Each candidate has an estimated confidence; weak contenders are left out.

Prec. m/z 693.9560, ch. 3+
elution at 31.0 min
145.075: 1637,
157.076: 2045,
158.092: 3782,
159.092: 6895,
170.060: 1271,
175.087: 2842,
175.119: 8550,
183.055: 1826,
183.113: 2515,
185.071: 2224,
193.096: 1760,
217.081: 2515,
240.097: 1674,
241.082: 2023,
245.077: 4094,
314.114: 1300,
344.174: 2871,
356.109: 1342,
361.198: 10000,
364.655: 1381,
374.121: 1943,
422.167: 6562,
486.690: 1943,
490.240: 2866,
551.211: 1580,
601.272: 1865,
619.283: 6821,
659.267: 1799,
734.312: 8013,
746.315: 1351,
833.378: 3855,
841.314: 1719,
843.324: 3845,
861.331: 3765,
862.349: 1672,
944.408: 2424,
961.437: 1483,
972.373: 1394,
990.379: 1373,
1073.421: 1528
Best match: W[Oxidation]EREEDEEQVDEEWR
Confidence: 0.55
Next best: none
Precursor neutral mass: 2078.846 Da
Fragment matches:
145.075: 1637 n/a,
157.076: 2045 n/a,
158.092: 3782 y1-NH3,
159.092: 6895 Imm-W,
170.060: 1271 n/a,
175.087: 2842 a1,
175.119: 8550 y1,
183.055: 1826 n/a,
183.113: 2515 n/a,
185.071: 2224 n/a,
193.096: 1760 n/a,
217.081: 2515 int ED-CO,
240.097: 1674 n/a,
241.082: 2023 n/a,
245.077: 4094 int ED,
314.114: 1300 b2-H2O,
344.174: 2871 y2-NH3,
356.109: 1342 int EED-H2O,
361.198: 10000 y2,
364.655: 1381 b5-H2O²⁺,
374.121: 1943 int EED,
422.167: 6562 b6-H2O²⁺,
486.690: 1943 b7-H2O²⁺,
490.240: 2866 y3,
551.211: 1580 b8-H2O²⁺,
601.272: 1865 y4-H2O,
619.283: 6821 y4,
659.267: 1799 y10-NH3²⁺,
734.312: 8013 y5,
746.315: 1351 b5,
833.378: 3855 y6,
841.314: 1719 n/a,
843.324: 3845 b6-H2O,
861.331: 3765 b6,
862.349: 1672 n/a,
944.408: 2424 y7-NH3,
961.437: 1483 y7,
972.373: 1394 b7-H2O,
990.379: 1373 b7,
1073.421: 1528 n/a

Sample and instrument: Protease used: trypsin. Fragmented using HCD.